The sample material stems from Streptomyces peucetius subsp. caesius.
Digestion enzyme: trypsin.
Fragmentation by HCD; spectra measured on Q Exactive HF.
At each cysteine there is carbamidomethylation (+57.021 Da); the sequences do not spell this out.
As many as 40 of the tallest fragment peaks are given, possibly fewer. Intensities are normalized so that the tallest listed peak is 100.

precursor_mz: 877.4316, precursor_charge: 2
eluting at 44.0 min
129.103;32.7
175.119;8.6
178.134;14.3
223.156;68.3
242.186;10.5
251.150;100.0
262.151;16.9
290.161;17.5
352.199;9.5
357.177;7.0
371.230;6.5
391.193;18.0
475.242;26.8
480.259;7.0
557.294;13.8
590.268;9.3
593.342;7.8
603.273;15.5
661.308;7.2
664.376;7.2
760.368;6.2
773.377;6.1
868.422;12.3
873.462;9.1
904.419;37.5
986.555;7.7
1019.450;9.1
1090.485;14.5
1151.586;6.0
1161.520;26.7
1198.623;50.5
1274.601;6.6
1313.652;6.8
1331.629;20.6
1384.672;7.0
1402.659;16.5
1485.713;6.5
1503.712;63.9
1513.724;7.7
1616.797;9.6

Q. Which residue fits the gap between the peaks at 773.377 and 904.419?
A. Subtraction gives 131.042, which matches the residue mass of methionine (M) (131.040).

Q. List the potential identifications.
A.
#1 HLTAGLAADMGLPDESR 0.99

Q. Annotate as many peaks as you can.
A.
* 175.119 = y1
* 223.156 = a2
* 251.150 = b2
* 262.151 = y2
* 352.199 = b3
* 391.193 = y3
* 480.259 = b5
* 593.342 = b6
* 603.273 = y5
* 664.376 = b7
* 773.377 = y7
* 868.422 = parent-18^2
* 904.419 = y8
* 1019.450 = y9
* 1090.485 = y10
* 1151.586 = b12
* 1161.520 = y11
* 1274.601 = y12
* 1331.629 = y13
* 1402.659 = y14
* 1485.713 = y15-18
* 1503.712 = y15
* 1616.797 = y16

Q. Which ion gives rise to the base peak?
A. That peak, m/z 251.150, is b2: the first 2 residues (HL), charge 1+.

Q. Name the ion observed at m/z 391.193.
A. The ion observed at m/z 391.193 is y3. It represents the last 3 residues (ESR), charge 1+.

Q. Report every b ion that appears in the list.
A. b2, b3, b5, b6, b7 and b12.